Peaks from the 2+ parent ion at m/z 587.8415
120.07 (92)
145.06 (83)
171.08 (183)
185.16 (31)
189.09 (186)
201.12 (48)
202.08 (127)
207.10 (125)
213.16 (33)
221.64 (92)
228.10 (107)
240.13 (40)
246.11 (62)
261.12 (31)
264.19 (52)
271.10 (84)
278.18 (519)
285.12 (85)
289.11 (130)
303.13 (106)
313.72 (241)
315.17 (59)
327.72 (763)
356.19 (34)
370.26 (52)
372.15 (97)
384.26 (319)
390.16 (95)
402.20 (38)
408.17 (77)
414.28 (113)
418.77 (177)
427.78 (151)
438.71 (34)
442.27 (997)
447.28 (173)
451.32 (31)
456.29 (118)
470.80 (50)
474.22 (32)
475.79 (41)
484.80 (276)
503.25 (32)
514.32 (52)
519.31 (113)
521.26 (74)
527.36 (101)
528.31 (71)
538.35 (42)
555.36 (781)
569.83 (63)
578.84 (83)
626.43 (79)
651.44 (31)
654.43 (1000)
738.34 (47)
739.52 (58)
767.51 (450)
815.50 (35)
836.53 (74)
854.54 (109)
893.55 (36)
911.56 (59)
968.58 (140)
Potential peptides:
* [+304.2071]-HIVLSGGST	confident, 99%
Molecular formula: C45[13C]7H88N12[15N]2O16; Theoretical neutral mass: 1173.6678 Da; Precursor mass error: +0.5 ppm; Matched intensity: 71%; Cleavages seen: 8 of 8; Species: Mus musculus; Specificity: one end was not made by the enzyme
Marked peaks:
120.07  y1
145.06  internal-SG
185.16  internal-IV-CO
189.09  y2-H2O
201.12  internal-LS
202.08  internal-SGG
207.10  y2
213.16  internal-IV
246.11  y3-H2O
289.11  internal-SGGS
303.13  y4-H2O
315.17  internal-LSGG
384.26  b4++
390.16  y5-H2O
408.17  y5
414.28  a1
418.77  b5-H2O++
427.78  b5++
442.27  b1
447.28  b6-H2O++
456.29  b6++
475.79  b7-H2O++
484.80  b7++
503.25  y6-H2O
519.31  b8-H2O++
521.26  y6
527.36  a2
528.31  b8++
555.36  b2
578.84  precursor-H2O++
626.43  a3
654.43  b3
739.52  a4
767.51  b4
836.53  b5-H2O
854.54  b5
893.55  b6-H2O
911.56  b6
968.58  b7

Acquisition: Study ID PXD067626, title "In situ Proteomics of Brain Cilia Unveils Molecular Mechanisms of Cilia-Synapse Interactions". Organism(s): Mus musculus. Sample details: extract: streptavidin-enriched biotinylated proteins; fraction: fraction 6. Proteins were proteolysed with trypsin. Acquired with HCD fragmentation.